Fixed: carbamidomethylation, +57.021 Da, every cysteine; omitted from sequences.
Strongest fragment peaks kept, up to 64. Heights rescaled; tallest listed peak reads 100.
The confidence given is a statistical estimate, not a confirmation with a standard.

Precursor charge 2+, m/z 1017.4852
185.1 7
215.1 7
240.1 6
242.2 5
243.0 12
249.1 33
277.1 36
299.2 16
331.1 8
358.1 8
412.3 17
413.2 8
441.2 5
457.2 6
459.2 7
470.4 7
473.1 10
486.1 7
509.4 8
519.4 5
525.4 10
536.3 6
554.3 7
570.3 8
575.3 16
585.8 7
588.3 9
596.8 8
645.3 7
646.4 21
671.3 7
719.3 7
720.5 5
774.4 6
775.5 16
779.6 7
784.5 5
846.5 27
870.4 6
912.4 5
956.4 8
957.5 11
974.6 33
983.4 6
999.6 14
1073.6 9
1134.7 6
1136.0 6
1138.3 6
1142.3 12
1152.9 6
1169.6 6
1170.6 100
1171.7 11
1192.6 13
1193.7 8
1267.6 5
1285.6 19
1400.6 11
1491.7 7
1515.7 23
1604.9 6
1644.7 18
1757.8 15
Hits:
  LYLEDDDPVQAEAYINR(+10) - high
Formula: C83[13C]6H134N18[15N]4O32; Theoretical neutral mass: 2032.9617 Da; Precursor mass error: -2.9 ppm; Protein match: COP9 signalosome complex subunit 4 (COPS4, Q9BT78); Position in protein: 154-170; Species: Homo sapiens; Order taken from the database: L1-Y2
What each peak is:
m/z 185.1: y1
m/z 249.1: a2
m/z 277.1: b2
m/z 299.2: y2
m/z 412.3: y3
m/z 519.4: b4
m/z 575.3: y4
m/z 585.8: y10^2
m/z 646.4: y5
m/z 775.5: y6
m/z 846.5: y7
m/z 870.4: y15-H2O^2
m/z 957.5: y8-NH3
m/z 974.6: y8
m/z 1073.6: y9
m/z 1170.6: y10
m/z 1171.7: y10 M+1
m/z 1267.6: y11-H2O
m/z 1285.6: y11
m/z 1400.6: y12
m/z 1515.7: y13
m/z 1644.7: y14
m/z 1757.8: y15

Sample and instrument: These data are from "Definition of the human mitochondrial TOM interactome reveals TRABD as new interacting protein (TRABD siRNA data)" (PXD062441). Derived from Homo sapiens. The sample: strain: HEK293 Flp-In T-REx; material: whole cell lysate; medium: SILAC DMEM high glucose with 10% dialyzed FBS; time: 72 h after siRNA transfection; silac mix: TRABD siRNA versus non-targeting siRNA. Digestion: trypsin. The instrument in this experiment was Orbitrap Ascend; ions were fragmented by HCD. Fragments were measured at unit resolution, so match them within 0.5 m/z.